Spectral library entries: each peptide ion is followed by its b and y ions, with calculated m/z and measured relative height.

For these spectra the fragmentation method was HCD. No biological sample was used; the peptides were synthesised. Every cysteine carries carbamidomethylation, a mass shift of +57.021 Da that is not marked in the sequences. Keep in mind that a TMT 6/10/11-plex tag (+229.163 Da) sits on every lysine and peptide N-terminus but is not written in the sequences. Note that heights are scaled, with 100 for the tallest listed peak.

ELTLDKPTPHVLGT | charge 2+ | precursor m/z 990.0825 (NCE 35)
359.213	21	b1
472.297	14	b2
526.298	4	y5
573.345	12	b3
623.351	11	y6
628.387	6	b7(2+)
678.911	30	b8(2+)
686.429	9	b4
727.437	3	b9(2+)
795.966	100	b10(2+)
801.456	60	b5
821.452	6	y8
845.501	30	b11(2+)
902.043	18	b12(2+)
930.553	9	b13(2+)
1158.714	11	b6
1178.709	16	y9
1293.736	3	y10
1356.814	9	b8
1406.820	3	y11

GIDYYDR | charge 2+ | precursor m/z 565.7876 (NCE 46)
175.119	97	y1
287.192	23	b1
290.146	6	y2
400.276	15	b2
453.209	3	y3
515.303	100	b3
678.366	12	b4
731.299	2	y5
841.429	1	b5

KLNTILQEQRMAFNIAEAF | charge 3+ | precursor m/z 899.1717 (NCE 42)
166.086	100	y1
237.123	32	y2
294.218	14	b1(2+)
350.760	10	b2(2+)
407.781	57	b3(2+)
514.847	50	b5(2+)
571.389	43	b6(2+)
587.428	33	b1
635.418	27	b7(2+)
699.940	27	b8(2+)
700.512	7	b2
763.969	13	b9(2+)
814.555	13	b3
842.020	12	b10(2+)
907.540	7	b11(2+)
915.603	16	b4
943.058	13	b12(2+)
1016.593	16	b13(2+)
1028.687	14	b5
1073.614	57	b14(2+)
1130.156	4	b15(2+)
1141.771	11	b6
1165.675	3	b16(2+)
1269.829	5	b7
1398.872	5	b8

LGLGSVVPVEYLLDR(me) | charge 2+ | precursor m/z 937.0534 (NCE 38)
189.135	100	y1
304.162	5	y2
343.254	45	b1
400.276	38	b2
417.246	5	y3
513.360	24	b3
570.381	12	b4
657.413	40	b5
693.393	16	y5
756.482	53	b6
855.550	82	b7
1018.557	33	y8
1051.671	5	b9
1117.625	11	y9
1180.714	12	b10
1216.694	5	y10
1303.726	10	y11
1360.747	17	y12
1684.972	6	b14

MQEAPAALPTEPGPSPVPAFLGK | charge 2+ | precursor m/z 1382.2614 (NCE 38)
361.211	20	b1
376.276	16	y1
433.297	33	y2
489.269	24	b2
546.381	16	y3
618.312	75	b3
689.349	83	b4
693.450	16	y4
698.414	6	y12(2+)
764.487	3	y5
786.402	9	b5
857.439	32	b6
861.540	100	y6
928.476	67	b7
960.608	1	y7
1041.560	44	b8
1057.661	18	y8
1144.693	2	y9
1239.661	3	b10
1241.745	7	y10
1298.767	3	y11
1368.703	5	b11
1395.820	18	y12
1722.963	3	y15

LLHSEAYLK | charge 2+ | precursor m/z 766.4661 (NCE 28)
343.254	80	b1
376.276	73	y1
456.338	100	b2
489.360	24	y2
593.397	53	b3
595.343	25	y8(2+)
652.423	28	y3
680.429	26	b4
723.460	38	y4
809.472	41	b5
852.503	26	y5
939.535	67	y6
1043.572	23	b7
1076.594	86	y7
1189.678	46	y8

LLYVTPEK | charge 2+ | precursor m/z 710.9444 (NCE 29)
343.254	70	b1
376.276	30	y1
456.338	78	b2
505.318	3	y2
602.371	100	y3
619.402	65	b3
703.419	99	y4
718.470	73	b4
802.487	51	y5
819.518	61	b5
965.551	58	y6
1045.613	14	b7
1078.635	48	y7

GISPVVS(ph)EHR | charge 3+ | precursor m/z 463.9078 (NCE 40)
156.593	2	y2(2+)
175.119	33	y1
287.192	10	b1
312.178	29	y2
400.276	31	b2
441.220	5	y3
487.308	100	b3
584.361	2	b4
608.219	1	y4
683.429	9	b5

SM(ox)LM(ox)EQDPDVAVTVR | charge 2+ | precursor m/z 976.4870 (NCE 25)
175.119	9	y1
317.202	4	b1
375.235	3	y3
464.238	3	b2
474.303	2	y4
545.341	3	y5
577.322	3	b3
644.409	28	y6
724.357	2	b4
853.400	3	b5
856.489	100	y8
971.516	5	y9
1096.485	53	b7
1099.574	4	y10
1228.617	2	y11
1308.565	12	b9
1407.633	2	b10
1577.739	2	b12

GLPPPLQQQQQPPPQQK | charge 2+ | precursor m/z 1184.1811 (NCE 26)
287.192	6	b1
376.276	8	y1
400.276	36	b2
497.328	10	b3
504.334	5	y2
632.393	1	y3
729.446	13	y4
804.518	4	b6
826.498	21	y5
887.494	2	y13(2+)
923.551	100	y6
932.577	6	b7
936.020	11	y14(2+)
984.547	70	y15(2+)
1041.089	2	y16(2+)
1051.610	4	y7
1060.635	4	b8
1179.668	2	y8
1188.694	3	b9
1307.727	3	y9
1316.752	6	b10
1435.786	3	y10
1444.811	29	b11
1541.864	2	b12
1563.844	1	y11
1773.981	2	y13
1871.034	3	y14
1968.086	5	y15

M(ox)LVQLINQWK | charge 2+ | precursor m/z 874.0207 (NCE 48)
376.276	100	y1
377.206	49	b1
490.290	18	b2
562.355	49	y2
589.358	10	b3
690.414	14	y3
717.417	11	b4
804.457	21	y4
830.501	3	b5
917.541	7	y5
1030.625	3	y6

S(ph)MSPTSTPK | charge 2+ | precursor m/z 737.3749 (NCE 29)
376.276	13	y1
397.169	34	b1
473.328	100	y2
528.209	5	b2
574.376	14	y3
615.241	18	b3
661.408	15	y4
712.294	3	b4
762.456	6	y5
813.342	2	b5
859.509	52	y6
900.374	1	b6
946.541	14	y7
1077.581	12	y8